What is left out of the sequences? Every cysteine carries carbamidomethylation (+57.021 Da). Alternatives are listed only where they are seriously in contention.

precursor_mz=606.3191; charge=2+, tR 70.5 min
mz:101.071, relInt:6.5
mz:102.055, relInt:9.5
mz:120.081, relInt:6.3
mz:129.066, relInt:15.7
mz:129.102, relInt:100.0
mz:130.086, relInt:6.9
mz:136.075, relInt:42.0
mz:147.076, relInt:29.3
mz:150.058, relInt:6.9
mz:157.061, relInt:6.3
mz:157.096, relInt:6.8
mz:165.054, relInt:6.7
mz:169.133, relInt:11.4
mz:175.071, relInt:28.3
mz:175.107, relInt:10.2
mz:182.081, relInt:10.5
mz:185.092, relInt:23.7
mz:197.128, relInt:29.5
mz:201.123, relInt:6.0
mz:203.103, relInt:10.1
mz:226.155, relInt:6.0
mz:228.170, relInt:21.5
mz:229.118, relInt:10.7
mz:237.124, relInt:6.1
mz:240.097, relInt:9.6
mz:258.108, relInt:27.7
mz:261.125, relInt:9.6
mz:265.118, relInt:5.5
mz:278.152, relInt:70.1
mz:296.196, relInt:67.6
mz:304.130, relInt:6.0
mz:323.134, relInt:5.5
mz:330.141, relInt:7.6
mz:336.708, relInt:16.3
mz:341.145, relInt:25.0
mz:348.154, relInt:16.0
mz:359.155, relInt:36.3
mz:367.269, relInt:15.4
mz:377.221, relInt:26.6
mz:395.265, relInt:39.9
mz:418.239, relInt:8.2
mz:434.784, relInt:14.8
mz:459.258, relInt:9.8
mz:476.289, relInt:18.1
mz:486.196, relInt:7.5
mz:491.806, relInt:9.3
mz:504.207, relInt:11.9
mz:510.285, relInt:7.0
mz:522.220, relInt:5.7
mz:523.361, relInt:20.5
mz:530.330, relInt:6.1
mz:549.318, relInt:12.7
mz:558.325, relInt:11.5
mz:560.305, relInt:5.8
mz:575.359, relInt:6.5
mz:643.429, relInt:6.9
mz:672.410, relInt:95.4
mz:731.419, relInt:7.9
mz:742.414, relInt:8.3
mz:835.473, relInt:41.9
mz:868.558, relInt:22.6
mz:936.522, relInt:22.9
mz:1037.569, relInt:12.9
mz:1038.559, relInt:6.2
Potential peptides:
  SSTTYPVVVKM [near certain, 99%]
Molecular formula: C54H90N12O17S
Calculated monoisotopic mass: 1210.6268 Da
Mass error: -2.6 ppm
Intensity explained: 65%
Bonds covered: 9 of 10
Protein: Synapsin-1 (SYN1, P17600)
Location: 260-270
Organism: Homo sapiens
Observed mass: 1210.624 Da
Cleavage: one end was not made by the enzyme
Fragment matches: 136.075 imm(Y), 147.076 a2, 150.058 y1, 157.061 b2-H2O, 169.133 internal-PV-CO, 175.071 b2, 175.107 internal-TT-CO, 185.092 internal-TT-H2O, 197.128 internal-PV, 203.103 internal-TT, 228.170 internal-VK, 237.124 internal-TY-CO, 258.108 b3-H2O, 261.125 y2-NH3, 265.118 internal-TY, 278.152 y2, 296.196 internal-PVV, 336.708 y6²⁺, 359.155 b4-H2O, 377.221 y3, 395.265 internal-PVVV, 418.239 y7²⁺, 459.258 y4-NH3, 476.289 y4, 510.285 y9-H2O²⁺, 522.220 b5-H2O, 523.361 internal-PVVVK, 575.359 y5, 672.410 y6, 835.473 y7, 936.522 y8, 1037.569 y9

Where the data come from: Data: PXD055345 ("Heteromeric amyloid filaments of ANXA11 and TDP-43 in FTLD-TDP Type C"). The sample was sourced from Homo sapiens. Recorded for this sample: material: prefrontal cortex, sarkosyl-insoluble filament extract; clinical group: FTLD-TDP type C; extract: sarkosyl-insoluble, chymotrypsin digest; fraction: 4. The proteins underwent chymotrypsin digestion. Spectra were acquired by HCD fragmentation; the instrument was Q Exactive Plus.